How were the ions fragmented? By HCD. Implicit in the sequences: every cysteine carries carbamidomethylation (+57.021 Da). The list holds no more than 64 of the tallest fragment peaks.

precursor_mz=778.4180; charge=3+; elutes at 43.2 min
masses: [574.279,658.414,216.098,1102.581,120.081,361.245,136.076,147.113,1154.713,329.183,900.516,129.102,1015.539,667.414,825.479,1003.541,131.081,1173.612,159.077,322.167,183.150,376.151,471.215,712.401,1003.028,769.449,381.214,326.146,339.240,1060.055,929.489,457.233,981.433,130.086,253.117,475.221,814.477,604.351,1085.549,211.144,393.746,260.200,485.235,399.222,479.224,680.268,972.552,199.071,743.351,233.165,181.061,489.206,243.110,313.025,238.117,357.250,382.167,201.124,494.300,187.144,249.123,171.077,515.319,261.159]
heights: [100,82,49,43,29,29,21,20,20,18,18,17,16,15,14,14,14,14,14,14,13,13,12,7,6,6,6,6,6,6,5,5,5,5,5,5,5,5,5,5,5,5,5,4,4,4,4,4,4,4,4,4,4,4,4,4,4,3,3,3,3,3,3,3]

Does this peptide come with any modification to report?
Affirmative: acetylation on the N-terminus.

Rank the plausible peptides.
[Acetyl]-PTKKSQIFSTASDNQPTVTIK
Certainty: firm, 98%
Other candidates: none close

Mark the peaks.
y6 658.414
y10 1102.581
imm(F) 120.081
y3 361.245
y1 147.113
internal SQI 329.183
y8 900.516
y1-H2O 129.102
y9 1015.539
b7 825.479
y11 1173.612
b6 712.401
y7-NH3 769.449
y1-NH3 130.086
y10-NH3 1085.549
y2 260.200
internal PTVT 399.222
b8 972.552